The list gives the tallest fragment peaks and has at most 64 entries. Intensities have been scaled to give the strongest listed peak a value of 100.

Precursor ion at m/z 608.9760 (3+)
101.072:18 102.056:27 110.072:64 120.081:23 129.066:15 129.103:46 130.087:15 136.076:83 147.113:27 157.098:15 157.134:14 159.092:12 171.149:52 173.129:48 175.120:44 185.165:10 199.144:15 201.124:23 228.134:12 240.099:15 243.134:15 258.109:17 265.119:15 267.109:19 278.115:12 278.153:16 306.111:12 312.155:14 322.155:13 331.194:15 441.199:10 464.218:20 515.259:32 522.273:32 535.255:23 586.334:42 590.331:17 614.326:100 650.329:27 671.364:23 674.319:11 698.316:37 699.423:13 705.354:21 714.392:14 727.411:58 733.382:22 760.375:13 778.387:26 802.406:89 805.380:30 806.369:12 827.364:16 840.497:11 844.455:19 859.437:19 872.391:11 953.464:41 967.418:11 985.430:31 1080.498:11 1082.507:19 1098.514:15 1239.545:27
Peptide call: TREQVILGTEYAGEMK
Reliability: 0.99
Mods: none
Precursor error: -1.4 ppm
Explained intensity: 41%
Cleavages seen: 10 of 15
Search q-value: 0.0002
Protein match: Phosphoenolpyruvate carboxykinase (ATP), glycosomal (P13735)
Location: 170-185
Observed mass: 1823.906 Da
Order not shown by the fragments: T1-Q4, G8-T9, G13-E14
Peak assignments: 101.072 [Imm-Q], 102.056 [Imm-E], 129.103 [y1-H2O+], 130.087 [y1-NH3+], 136.076 [Imm-Y], 147.113 [y1+], 240.099 [int. AGE-H2O], 258.109 [int. AGE], 278.153 [y2+], 464.218 [y4+], 515.259 [b4+], 535.255 [y5+], 586.334 [a5+], 614.326 [b5+], 698.316 [y6+], 727.411 [b6+], 827.364 [y7+], 840.497 [b7+], 967.418 [y9-H2O+], 985.430 [y9+], 1080.498 [y10-H2O+], 1098.514 [y10+]

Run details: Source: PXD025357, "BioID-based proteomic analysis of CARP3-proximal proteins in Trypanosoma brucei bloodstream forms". Sample origin: Trypanosoma brucei. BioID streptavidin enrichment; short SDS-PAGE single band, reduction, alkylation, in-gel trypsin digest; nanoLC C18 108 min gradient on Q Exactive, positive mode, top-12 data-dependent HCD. Sample conditions: material: cells; time: bloodstream form. The peptides come from proteins digested with trypsin. Run on Q Exactive. Fragment m/z values are singly charged equivalents where a charge could be assigned, and as recorded otherwise.